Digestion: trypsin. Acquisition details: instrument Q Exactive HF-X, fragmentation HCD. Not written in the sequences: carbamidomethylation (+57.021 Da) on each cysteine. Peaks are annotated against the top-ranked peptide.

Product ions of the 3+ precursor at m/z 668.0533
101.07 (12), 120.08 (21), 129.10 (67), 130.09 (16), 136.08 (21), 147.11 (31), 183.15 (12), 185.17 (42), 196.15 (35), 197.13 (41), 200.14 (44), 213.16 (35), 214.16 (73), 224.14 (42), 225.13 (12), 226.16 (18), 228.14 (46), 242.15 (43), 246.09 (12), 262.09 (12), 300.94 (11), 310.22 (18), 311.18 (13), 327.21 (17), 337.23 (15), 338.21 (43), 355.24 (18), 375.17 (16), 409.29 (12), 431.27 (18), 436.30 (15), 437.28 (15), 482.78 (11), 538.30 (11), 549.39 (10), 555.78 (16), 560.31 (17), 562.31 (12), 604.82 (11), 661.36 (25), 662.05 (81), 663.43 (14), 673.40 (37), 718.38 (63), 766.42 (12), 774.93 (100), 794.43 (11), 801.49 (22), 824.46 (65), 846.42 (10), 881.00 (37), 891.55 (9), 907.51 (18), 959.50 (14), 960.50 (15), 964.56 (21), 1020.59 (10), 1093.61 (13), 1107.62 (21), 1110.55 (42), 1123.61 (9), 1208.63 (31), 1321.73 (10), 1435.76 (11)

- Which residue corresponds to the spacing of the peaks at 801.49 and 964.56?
  Measured gap 163.07 versus residue mass 163.06: a match to tyrosine (Y).

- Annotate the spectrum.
  147.11 is y1 +K | 431.27 is y4 +NGL | 560.31 is y5 +E | 673.40 is y6 +L | 801.49 is y7 +K | 964.56 is y8 +Y | 482.78 is y8(2+) | 1093.61 is y9 +E | 1208.63 is y10 +D | 604.82 is y10(2+) | 661.36 is y11(2+) +L | 1435.76 is y12 +N | 718.38 is y12(2+) | 774.93 is y13(2+) +L | 824.46 is y14(2+) +V | 881.00 is y15(2+) +I | 242.15 is b2 +QL | 355.24 is b3 +I | 129.10 is y1-18 | 130.09 is y1-17 | 538.30 is y9-18(2+) | 766.42 is y13-17(2+) | 224.14 is b2-18 | 225.13 is b2-17 | 337.23 is b3-18 | 338.21 is b3-17 | 436.30 is b4-18 | 437.28 is b4-17 | 549.39 is b5-18 | 663.43 is b6-18 | 1020.59 is b9-18 | 101.07 is a1 | 214.16 is a2 | 662.05 is precursor-18(3+) | 185.17 is IV-28 internal | 200.14 is LN-28 internal | 213.16 is IV internal | 228.14 is LN internal | 327.21 is VLN internal | 136.08 is Y immonium

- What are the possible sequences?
  QLIVLNLDEYKLENGLK - firm, 99%